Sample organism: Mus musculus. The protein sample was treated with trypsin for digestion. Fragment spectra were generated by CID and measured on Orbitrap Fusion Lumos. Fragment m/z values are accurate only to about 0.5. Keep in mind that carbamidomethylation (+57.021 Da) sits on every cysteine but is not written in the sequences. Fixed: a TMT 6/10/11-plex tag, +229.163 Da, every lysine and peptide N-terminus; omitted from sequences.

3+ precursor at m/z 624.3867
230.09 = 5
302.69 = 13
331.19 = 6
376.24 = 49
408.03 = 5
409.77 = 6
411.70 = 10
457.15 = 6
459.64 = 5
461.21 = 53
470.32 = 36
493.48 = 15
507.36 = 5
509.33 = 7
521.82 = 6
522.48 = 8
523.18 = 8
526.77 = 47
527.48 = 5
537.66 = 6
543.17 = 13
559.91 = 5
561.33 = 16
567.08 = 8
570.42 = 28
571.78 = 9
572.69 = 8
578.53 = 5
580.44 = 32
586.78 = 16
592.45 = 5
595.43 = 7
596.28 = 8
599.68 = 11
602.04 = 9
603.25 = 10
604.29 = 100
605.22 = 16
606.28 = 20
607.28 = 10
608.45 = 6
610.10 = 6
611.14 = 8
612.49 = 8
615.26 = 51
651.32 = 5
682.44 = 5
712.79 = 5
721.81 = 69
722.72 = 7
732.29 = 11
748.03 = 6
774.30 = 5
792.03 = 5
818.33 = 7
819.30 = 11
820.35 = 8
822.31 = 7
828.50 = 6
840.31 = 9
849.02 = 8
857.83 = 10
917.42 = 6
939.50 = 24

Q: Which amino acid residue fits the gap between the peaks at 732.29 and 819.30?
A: The difference is 87.01, which corresponds to serine (S), residue mass 87.03.

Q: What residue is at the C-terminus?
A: Lysine, K.

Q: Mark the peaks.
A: 376.24 -> y1, 604.29 -> y3, 302.69 -> y3++, 732.29 -> y4, 819.30 -> y5, 559.91 -> y8++, 543.17 -> b3, 840.31 -> b6, 939.50 -> b7, 470.32 -> b7++, 526.77 -> b8++, 570.42 -> b9++, 411.70 -> b6-H2O++, 461.21 -> b7-H2O++, 561.33 -> b9-H2O++, 605.22 -> y3 M+1

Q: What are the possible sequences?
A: ITVPLSVISQPMK - 99%

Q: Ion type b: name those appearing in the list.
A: b3, b6, b7, b8 and b9.

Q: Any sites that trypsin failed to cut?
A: None present.